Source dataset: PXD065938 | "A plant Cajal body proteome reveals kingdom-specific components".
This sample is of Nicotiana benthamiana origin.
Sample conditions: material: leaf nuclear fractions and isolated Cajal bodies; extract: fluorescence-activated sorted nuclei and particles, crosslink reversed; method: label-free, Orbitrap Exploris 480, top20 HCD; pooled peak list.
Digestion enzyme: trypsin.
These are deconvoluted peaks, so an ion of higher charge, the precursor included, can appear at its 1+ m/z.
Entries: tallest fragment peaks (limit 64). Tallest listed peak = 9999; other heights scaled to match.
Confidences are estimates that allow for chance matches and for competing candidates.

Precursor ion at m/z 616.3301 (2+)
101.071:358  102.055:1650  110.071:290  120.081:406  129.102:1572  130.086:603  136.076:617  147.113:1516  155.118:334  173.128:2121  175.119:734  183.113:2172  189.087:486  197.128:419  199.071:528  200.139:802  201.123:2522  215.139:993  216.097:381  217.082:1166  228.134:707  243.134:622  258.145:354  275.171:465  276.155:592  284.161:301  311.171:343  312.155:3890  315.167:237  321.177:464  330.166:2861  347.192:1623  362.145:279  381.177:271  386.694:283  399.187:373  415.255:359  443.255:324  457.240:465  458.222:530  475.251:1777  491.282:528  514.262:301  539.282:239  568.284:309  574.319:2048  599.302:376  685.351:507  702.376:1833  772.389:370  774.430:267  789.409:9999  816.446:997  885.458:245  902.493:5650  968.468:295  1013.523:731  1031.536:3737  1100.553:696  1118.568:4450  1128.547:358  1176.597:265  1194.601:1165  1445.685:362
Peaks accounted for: [(147.113, "y1"), (276.155, "y2"), (347.192, "y3"), (475.251, "y4"), (574.319, "y5"), (702.376, "y6"), (789.409, "y7"), (902.493, "y8"), (1031.536, "y9"), (1118.568, "y10"), (201.123, "b2"), (330.166, "b3"), (443.255, "b4"), (885.458, "b8"), (129.102, "y1-H2O"), (130.086, "y1-NH3"), (258.145, "y2-H2O"), (457.240, "y4-H2O"), (458.222, "y4-NH3"), (685.351, "y6-NH3"), (772.389, "y7-NH3"), (386.694, "y7-NH3++"), (1013.523, "y9-H2O"), (1100.553, "y10-H2O"), (183.113, "b2-H2O"), (312.155, "b3-H2O"), (173.128, "a2"), (415.255, "a4"), (189.087, "internal-SE-CO"), (199.071, "internal-SE-H2O"), (200.139, "internal-QV-CO"), (215.139, "internal-EL-CO"), (216.097, "internal-SQ"), (217.082, "internal-SE"), (228.134, "internal-QV"), (243.134, "internal-EL"), (315.167, "internal-SQV"), (101.071, "Q immonium"), (102.055, "E immonium")]
Shortlist:
* LSELSQVQAEK [secure, 99%]
Chemical formula: C52H90N14O20
Theoretical neutral mass: 1230.6456 Da
Error: +0.1 ppm
Share of listed intensity explained: 85%
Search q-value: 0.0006
Observed mass: 1230.646 Da
Order not shown by the fragments: none